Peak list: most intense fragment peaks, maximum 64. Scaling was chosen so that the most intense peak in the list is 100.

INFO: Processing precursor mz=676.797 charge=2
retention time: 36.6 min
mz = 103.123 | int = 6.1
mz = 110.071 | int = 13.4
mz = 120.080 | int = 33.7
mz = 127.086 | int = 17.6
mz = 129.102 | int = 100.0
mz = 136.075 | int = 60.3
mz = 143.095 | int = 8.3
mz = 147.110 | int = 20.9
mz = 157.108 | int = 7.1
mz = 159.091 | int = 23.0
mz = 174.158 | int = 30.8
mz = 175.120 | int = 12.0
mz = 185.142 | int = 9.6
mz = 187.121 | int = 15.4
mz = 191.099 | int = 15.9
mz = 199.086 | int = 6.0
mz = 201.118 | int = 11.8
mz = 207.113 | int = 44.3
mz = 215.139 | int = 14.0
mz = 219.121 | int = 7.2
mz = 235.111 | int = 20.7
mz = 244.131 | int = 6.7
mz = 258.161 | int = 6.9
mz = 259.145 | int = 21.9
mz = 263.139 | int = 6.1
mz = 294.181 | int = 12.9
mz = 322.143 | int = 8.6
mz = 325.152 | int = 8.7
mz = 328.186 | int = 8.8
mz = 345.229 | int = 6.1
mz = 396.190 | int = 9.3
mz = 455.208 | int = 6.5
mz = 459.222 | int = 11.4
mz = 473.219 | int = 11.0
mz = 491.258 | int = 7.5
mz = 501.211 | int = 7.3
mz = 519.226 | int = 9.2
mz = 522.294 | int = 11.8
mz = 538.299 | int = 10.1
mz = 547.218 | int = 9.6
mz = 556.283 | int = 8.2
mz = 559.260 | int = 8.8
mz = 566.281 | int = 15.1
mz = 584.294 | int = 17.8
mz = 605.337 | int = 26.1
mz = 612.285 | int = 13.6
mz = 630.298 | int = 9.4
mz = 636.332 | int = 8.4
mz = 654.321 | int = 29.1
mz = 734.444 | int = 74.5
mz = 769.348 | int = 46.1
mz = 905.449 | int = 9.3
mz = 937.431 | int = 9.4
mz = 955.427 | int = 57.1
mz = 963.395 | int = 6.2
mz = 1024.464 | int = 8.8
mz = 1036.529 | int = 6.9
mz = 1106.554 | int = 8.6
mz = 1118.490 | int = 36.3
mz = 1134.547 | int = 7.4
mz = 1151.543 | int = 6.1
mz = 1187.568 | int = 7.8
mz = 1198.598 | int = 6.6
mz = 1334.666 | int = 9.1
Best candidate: SFYWDYNTTR (0.99)
Modified residues: none
Chemical formula: C63H81N15O19
Share of listed intensity explained: 34%
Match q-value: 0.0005
Observed mass: 1351.579 Da
Fragment ions: 136.075 is imm Y; 955.427 is y7; 769.348 is y6; 207.113 is a2; 1118.490 is y8; 120.080 is imm F; 654.321 is y5; 159.091 is imm W; 235.111 is b2; 175.120 is y1; 491.258 is y4; 157.108 is y1-H2O

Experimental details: Proteins were digested with trypsin.